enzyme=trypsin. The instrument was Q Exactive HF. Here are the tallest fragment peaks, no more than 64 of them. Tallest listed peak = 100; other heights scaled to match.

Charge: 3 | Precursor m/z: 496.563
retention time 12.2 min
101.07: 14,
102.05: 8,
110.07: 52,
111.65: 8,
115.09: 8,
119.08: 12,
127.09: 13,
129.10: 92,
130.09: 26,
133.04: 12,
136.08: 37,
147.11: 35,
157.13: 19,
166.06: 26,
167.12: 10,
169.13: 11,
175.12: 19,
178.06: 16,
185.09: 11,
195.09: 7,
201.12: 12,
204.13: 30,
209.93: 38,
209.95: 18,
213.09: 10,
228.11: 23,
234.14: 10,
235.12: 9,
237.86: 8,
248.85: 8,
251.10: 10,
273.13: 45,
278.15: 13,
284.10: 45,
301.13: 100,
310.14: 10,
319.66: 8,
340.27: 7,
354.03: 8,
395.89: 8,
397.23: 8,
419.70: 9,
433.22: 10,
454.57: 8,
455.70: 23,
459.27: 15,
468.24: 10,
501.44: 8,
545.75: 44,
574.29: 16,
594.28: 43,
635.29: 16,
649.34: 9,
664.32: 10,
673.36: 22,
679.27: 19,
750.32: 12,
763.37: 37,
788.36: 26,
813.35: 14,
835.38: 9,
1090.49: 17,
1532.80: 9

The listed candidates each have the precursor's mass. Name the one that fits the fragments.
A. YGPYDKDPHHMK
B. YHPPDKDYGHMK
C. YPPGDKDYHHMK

B: YHPPDKDYGHMK. Series b and y, matched ions: 2 for A, 8 for B and 2 for C.

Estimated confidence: almost certain, 99%
Peaks accounted for: 301.13 b2 | 129.10 y1-H2O | 110.07 imm(H) | 273.13 a2 | 545.75 y9^2 | 594.28 y10^2 | 136.08 imm(Y) | 147.11 y1 | 130.09 y1-NH3 | 1090.49 y9 | 635.29 y5 | 278.15 y2 | 750.32 y6 | 310.14 PPD internal